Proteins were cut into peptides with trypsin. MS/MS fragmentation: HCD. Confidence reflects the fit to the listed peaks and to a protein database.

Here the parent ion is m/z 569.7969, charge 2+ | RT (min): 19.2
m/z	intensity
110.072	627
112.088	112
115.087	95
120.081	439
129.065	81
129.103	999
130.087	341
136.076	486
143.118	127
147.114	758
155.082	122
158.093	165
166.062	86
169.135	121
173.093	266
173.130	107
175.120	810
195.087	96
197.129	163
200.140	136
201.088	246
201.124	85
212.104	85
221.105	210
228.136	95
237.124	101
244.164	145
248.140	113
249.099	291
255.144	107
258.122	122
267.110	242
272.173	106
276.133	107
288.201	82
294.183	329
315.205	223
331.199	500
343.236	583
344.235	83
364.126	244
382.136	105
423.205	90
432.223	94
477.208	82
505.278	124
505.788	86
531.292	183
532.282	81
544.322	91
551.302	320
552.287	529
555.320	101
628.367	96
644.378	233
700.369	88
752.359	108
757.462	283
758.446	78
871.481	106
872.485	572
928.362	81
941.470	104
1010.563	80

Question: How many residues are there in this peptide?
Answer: Residue count: 9.

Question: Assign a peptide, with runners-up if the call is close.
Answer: EHDLLVQER [very high]

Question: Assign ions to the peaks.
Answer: 110.072: imm(H) | 112.088: imm(R-NH3) | 158.093: y1-NH3 | 175.120: y1 | 249.099: b2-H2O | 267.110: b2 | 364.126: b3-H2O | 382.136: b3 | 432.223: y3 | 477.208: b4-H2O | 505.278: y8++ | 531.292: y4 | 644.378: y5 | 757.462: y6 | 872.485: y7